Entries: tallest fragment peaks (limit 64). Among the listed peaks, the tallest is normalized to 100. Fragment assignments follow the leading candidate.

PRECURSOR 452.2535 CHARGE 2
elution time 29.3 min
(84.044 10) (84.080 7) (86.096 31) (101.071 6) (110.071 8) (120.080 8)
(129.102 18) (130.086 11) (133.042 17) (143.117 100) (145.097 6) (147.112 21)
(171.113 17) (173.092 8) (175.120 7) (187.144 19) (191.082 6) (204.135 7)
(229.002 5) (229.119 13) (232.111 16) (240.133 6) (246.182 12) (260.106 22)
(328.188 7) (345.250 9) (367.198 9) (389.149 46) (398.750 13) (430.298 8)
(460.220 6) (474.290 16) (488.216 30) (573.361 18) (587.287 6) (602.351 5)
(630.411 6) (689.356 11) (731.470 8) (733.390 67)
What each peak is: 147.112 -> y1, 246.182 -> y2, 345.250 -> y3, 474.290 -> y4, 573.361 -> y5, 733.390 -> y6, 367.198 -> y6++, 171.113 -> b2, 129.102 -> y1-H2O, 130.086 -> y1-NH3, 143.117 -> a2, 229.119 -> internal VE, 232.111 -> internal VC(+57.02)-CO, 260.106 -> internal VC(+57.02), 328.188 -> internal VEV, 389.149 -> internal C(+57.02)VE, 488.216 -> internal VC(+57.02)VE, 84.044 -> immonium E-H2O, 84.080 -> immonium K-NH3, 133.042 -> immonium C(cam)
Leading candidate: AVC(+57.02)VEVVK (99%)
Molecular formula: C39H70N10O12S | Calculated monoisotopic mass: 902.4895 Da | Explained intensity: 72% | Bond coverage: 6 of 7 | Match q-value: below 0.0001 | Species: Toxoplasma gondii | Stretches of unproven order: A1-V2

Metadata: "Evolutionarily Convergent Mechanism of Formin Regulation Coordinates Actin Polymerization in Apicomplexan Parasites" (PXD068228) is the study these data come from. The sample was prepared from Toxoplasma gondii ME49. Sample details: strain: ME49; extract: in-gel tryptic digest. Protein digestion was performed with trypsin. Data were collected on Orbitrap Eclipse.